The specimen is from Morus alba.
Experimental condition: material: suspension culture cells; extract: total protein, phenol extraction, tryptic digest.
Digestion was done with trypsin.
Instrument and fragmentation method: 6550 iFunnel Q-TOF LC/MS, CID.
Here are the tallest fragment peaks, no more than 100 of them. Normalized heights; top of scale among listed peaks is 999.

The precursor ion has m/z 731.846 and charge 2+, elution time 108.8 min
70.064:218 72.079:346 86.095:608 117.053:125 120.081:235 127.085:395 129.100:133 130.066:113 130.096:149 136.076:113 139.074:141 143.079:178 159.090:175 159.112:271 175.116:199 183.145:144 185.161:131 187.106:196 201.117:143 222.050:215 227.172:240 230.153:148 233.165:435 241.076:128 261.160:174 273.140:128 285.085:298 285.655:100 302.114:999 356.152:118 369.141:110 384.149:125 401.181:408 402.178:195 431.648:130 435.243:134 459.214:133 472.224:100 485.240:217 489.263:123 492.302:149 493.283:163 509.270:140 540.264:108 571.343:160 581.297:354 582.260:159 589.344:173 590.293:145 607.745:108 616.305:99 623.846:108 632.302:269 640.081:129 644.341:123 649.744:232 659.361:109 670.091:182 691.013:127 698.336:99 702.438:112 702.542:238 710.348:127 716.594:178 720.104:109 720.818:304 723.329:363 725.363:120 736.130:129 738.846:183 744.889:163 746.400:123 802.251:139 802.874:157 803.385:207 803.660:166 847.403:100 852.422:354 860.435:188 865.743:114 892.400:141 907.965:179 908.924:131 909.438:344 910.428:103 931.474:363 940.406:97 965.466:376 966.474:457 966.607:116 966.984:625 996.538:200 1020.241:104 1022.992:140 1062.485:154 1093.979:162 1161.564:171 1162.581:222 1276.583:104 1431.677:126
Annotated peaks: 175.116 is y1 | 860.435 is y6 | 931.474 is y7 | 1161.564 is y9 | 581.297 is y9++ | 1276.583 is y10 | 302.114 is b2 | 401.181 is b3 | 723.329 is prec-NH3++ | 72.079 is Imm-V | 86.095 is Imm-L/I | 120.081 is Imm-F | 136.076 is Imm-Y | 159.090 is Imm-W
Sequences that fit: {"WDVMADLFFYR": 0.99}
Modifications: none
Molecular formula: C71H95N15O17S
Theoretical neutral mass: 1461.6751 Da
Bond coverage: 6 of 10
Stretches of unproven order: D6-Y10